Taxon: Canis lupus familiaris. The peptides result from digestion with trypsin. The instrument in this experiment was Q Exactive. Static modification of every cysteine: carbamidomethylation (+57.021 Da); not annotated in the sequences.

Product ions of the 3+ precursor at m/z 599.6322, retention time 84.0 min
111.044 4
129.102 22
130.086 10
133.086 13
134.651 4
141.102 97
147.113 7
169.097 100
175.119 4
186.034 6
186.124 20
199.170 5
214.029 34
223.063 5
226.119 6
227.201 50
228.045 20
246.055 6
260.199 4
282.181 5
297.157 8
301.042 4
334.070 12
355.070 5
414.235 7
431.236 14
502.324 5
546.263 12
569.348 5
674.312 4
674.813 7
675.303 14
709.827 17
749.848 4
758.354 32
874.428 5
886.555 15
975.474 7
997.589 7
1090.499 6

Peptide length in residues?
It contains 18 residues.

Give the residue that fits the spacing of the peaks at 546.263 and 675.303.
The gap comes to 129.040. The residue that fits is glutamate (E), residue mass 129.043.

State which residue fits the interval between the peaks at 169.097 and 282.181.
Gap of 113.084 observed, consistent with residue mass 113.084 for leucine or isoleucine (L/I).

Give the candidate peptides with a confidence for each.
1. PALPAGAEDTAKEDAANR (prob. 99%)

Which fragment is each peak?
141.102,a2+
169.097,b2+
175.119,y1+
226.119,int(PAG)
282.181,b3+
297.157,int(PAGA)
431.236,y4+
546.263,y5+
674.312,y13++
674.813,b14-H2O++
675.303,y6+
709.827,y14++
749.848,y15-NH3++
758.354,y15++
874.428,y8+
975.474,y9+
1090.499,y10+

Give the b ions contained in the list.
b2 and b3.

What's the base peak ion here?
m/z 169.097, ion b2+, the first 2 residues (PA), charge 1+.

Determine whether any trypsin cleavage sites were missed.
Missed sites: 1, after K12.